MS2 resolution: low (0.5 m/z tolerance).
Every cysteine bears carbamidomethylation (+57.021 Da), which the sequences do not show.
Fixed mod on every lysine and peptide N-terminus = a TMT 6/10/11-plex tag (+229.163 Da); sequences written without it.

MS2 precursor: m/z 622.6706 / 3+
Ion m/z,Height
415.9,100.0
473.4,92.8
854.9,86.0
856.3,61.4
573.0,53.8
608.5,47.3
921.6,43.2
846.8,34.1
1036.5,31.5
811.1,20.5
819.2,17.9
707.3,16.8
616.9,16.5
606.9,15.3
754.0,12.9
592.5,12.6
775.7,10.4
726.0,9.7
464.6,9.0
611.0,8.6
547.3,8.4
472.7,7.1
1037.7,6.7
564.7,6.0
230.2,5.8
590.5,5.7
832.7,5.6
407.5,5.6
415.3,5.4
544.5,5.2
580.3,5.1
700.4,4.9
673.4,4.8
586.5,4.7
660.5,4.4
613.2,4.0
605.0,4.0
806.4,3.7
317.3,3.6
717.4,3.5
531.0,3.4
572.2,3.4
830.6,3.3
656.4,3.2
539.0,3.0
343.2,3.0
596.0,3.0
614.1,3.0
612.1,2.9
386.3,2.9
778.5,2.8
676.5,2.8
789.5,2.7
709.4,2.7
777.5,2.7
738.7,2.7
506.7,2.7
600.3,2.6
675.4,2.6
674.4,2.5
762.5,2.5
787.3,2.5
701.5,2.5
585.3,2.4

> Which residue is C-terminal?
Arginine, symbol R.

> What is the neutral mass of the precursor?
Computed: 1864.990 Da. Method: (m/z − 1.00728) × 3.

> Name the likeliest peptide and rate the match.
1. SVMCVDDIKNAR: 99%

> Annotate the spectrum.
717.4 -> y4; 830.6 -> y5 +I; 415.9 -> y5 2+; 473.4 -> y6 2+ +D; 531.0 -> y7 2+ +D; 580.3 -> y8 2+ +V; 660.5 -> y9 2+ +C; 726.0 -> y10 2+ +M; 775.7 -> y11 2+ +V; 317.3 -> b1 +S; 547.3 -> b3 +VM; 707.3 -> b4 +C; 806.4 -> b5 +V; 921.6 -> b6 +D; 1036.5 -> b7 +D; 754.0 -> b9 2+ +IK; 811.1 -> b10 2+ +N; 846.8 -> b11 2+ +A; 343.2 -> y3-NH3; 464.6 -> y6-H2O 2+; 616.9 -> parent-H2O 3+; 1037.7 -> b7 M+1

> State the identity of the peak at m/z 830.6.
What appears at m/z 830.6 is y5, namely the last 5 residues (IKNAR), charge 1+.

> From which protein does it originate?
Protein CFT1 (CFT1, Q06632), residues 901 to 912.

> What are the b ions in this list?
b1, b3, b4, b5, b6, b7, b9, b10 and b11.